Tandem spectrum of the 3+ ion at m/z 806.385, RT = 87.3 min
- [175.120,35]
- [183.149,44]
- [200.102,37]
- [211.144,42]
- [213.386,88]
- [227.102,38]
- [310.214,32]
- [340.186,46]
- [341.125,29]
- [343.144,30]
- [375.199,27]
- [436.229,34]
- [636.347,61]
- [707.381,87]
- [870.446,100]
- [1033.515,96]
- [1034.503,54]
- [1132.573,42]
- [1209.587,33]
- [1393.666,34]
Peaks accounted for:
175.120 → y1
200.102 → b2
375.199 → int(LNF)
436.229 → y3
636.347 → y5
707.381 → y6
870.446 → y7
1033.515 → y8
1132.573 → y9
1393.666 → y11
Interpretation: AQPTC[+57.0215]PGAQLC[+57.0215]TVYYASLNFR (strong, 90%)
Modifications: carbamidomethylation on C5 and carbamidomethylation on C11; Formula: C106H161N29O32S2; Monoisotopic mass: 2416.1304 Da; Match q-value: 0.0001; Protein's organism: Homo sapiens; Peptide ends: one end was not made by the enzyme

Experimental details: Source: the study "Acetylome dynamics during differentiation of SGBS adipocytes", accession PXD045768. The biological source of the sample is Homo sapiens. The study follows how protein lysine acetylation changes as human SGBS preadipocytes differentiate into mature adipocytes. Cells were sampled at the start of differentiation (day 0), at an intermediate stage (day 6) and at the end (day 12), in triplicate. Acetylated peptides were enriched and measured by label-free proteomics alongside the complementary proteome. Experimental condition: strain: SGBS; material: differentiating adipocytes (cells); treatment: adipogenic differentiation; extract: acetyl-lysine immunoaffinity enriched peptides. Digestion was done with trypsin. The experiment used Q Exactive HF as its mass spectrometer.